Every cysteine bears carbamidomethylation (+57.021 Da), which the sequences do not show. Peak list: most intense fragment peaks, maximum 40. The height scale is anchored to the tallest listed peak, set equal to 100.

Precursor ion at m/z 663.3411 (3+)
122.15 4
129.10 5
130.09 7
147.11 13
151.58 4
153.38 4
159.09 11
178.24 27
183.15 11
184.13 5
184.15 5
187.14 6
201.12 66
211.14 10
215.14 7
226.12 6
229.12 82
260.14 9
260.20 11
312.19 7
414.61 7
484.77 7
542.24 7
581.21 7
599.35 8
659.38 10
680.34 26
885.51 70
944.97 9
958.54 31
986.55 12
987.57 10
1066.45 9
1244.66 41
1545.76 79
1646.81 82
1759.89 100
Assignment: VELTWDATNPNRTETIK
Chance of being right: 0.99
Molecular formula: C86H138N24O30
Precursor mass error: +0.2 ppm
Matched intensity: 70%
Bond coverage: 9 of 16
Residues the ladder does not order: A7-N9, P10-T15
Matched peaks: 129.10 y1-H2O, 130.09 y1-NH3, 147.11 y1, 159.09 immonium W, 187.14 internal LT-CO, 201.12 a2, 215.14 internal LT, 229.12 b2, 260.20 y2, 680.34 y12²⁺, 944.97 y16²⁺, 958.54 y8, 1244.66 y11, 1545.76 y13, 1646.81 y14, 1759.89 y15

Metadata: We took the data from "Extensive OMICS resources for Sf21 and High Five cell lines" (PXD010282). The study's record names Spodoptera frugiperda and Trichoplusia ni. The sample: strain: High Five; material: cells; extract: tryptic peptides, high pH reversed-phase prefractionated; method: MaxQuant Andromeda peak list, HCD FTMS. Digestion was done with trypsin. Note that fragments of known charge are reported as if singly charged.